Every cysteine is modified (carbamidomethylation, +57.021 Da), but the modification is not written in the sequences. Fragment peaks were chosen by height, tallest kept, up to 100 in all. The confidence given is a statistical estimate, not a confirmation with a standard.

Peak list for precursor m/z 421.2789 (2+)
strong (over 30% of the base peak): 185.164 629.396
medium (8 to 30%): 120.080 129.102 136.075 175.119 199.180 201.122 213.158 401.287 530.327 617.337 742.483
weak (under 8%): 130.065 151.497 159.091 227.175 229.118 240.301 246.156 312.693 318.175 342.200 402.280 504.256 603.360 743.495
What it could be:
#1 VIVELIR: 0.75
#2 VLVELIR: 0.20
Precursor neutral mass: 840.543 Da
Peak identities for the leading candidate: 175.119 [y1], 401.287 [y3], 530.327 [y4], 629.396 [y5], 742.483 [y6], 213.158 [b2], 185.164 [a2], 199.180 [internal-LI-CO], 201.122 [internal-VE-CO], 227.175 [internal-LI], 229.118 [internal-VE], 342.200 [internal-IVE]

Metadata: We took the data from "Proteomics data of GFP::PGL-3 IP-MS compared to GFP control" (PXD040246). The sample was obtained from Caenorhabditis elegans. Recorded for this sample: material: embryos; treatment: heat stress (26 °C); extract: GFP-Trap immunoprecipitation. Digestion: trypsin. The instrument in this experiment was Orbitrap Exploris 480; ions were fragmented by HCD.